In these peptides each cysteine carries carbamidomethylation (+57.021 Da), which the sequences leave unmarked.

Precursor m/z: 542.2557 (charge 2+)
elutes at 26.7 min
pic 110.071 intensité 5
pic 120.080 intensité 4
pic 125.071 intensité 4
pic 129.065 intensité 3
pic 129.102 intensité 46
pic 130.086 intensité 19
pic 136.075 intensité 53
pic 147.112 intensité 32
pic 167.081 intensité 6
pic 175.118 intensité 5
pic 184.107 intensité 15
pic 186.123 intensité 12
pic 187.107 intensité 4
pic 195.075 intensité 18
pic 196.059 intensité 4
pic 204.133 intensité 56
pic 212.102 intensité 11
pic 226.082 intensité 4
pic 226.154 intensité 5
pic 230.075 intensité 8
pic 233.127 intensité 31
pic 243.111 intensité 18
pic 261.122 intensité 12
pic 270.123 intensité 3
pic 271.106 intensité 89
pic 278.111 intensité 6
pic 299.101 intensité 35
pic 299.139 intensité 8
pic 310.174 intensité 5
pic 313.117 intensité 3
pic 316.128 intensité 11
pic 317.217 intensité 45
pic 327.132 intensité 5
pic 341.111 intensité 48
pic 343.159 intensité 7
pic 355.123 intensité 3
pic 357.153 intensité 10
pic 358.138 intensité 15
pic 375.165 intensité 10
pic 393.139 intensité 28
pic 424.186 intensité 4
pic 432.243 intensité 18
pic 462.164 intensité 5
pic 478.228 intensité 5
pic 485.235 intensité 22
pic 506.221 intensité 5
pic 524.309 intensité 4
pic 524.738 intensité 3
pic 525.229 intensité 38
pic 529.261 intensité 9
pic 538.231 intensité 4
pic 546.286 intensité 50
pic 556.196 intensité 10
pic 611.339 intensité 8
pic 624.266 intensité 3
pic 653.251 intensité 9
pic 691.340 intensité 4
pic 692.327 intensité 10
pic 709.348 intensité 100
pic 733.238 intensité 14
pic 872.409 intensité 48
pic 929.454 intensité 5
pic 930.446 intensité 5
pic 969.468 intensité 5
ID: NPYYNDLGK
Confidence: 0.99
Other possibilities: nothing close
Modifications: none; Chemical formula: C49H70N12O16; Monoisotopic mass: 1082.5033 Da; Precursor error: -5.9 ppm; Share of listed intensity explained: 68%; Bonds covered: 8 of 8
Explained peaks: 129.10 = y1-H2O; 130.09 = y1-NH3; 136.08 = Y immonium; 147.11 = y1; 184.11 = a2; 186.12 = y2-H2O; 187.11 = y2-NH3; 195.08 = b2-NH3; 204.13 = y2; 212.10 = b2; 230.08 = int(ND); 233.13 = int(PY-CO); 261.12 = int(PY); 278.11 = int(YN); 299.14 = int(YY-CO); 317.22 = y3; 327.13 = int(YY); 343.16 = int(NDL); 357.15 = b3-H2O; 358.14 = b3-NH3; 375.17 = b3; 393.14 = int(YND); 424.19 = int(PYY); 432.24 = y4; 485.24 = y8++; 506.22 = int(YNDL); 529.26 = y5-NH3; 538.23 = b4; 546.29 = y5; 653.25 = int(PYYND); 691.34 = y6-H2O; 692.33 = y6-NH3; 709.35 = y6; 872.41 = y7; 969.47 = y8

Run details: Proteins were digested with trypsin. Fragmentation by HCD; spectra measured on Orbitrap Exploris 480.